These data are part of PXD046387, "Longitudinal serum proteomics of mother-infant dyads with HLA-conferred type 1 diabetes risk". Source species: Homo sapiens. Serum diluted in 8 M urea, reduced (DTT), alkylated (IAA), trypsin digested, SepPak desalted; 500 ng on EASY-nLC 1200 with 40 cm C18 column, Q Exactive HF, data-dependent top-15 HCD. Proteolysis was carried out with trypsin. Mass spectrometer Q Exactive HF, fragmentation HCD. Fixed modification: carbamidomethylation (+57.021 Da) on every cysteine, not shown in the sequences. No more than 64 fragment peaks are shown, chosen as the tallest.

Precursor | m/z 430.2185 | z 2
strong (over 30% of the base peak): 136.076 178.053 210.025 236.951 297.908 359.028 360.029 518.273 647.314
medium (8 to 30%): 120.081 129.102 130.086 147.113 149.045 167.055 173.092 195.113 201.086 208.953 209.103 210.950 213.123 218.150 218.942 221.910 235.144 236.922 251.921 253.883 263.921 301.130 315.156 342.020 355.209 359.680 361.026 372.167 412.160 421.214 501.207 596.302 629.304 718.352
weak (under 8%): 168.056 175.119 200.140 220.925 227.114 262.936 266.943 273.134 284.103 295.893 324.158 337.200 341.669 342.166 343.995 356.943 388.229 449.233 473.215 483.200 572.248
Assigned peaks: {"518.273": "y4", "647.314": "y5", "136.076": "Y immonium", "355.209": "y3", "213.123": "b2", "129.102": "y1-H2O", "218.150": "y2", "147.113": "y1", "629.304": "y5-H2O", "195.113": "b2-H2O", "315.156": "y5-H2O^2", "718.352": "y6", "372.167": "internal YHA", "421.214": "p-H2O^2", "501.207": "internal AEYH", "359.680": "y6^2", "130.086": "y1-NH3", "342.166": "b3", "200.140": "y2-H2O", "324.158": "y5^2", "337.200": "y3-H2O"}
Top hit: [Formyl]-LAEYHAK
How sure: 85%
Modifications: formylation on the N-terminus | Theoretical neutral mass: 858.4236 Da | Error: -1.3 ppm | Share of listed intensity explained: 33% | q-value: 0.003 | Neutral mass: 858.422 Da | Order not shown by the fragments: none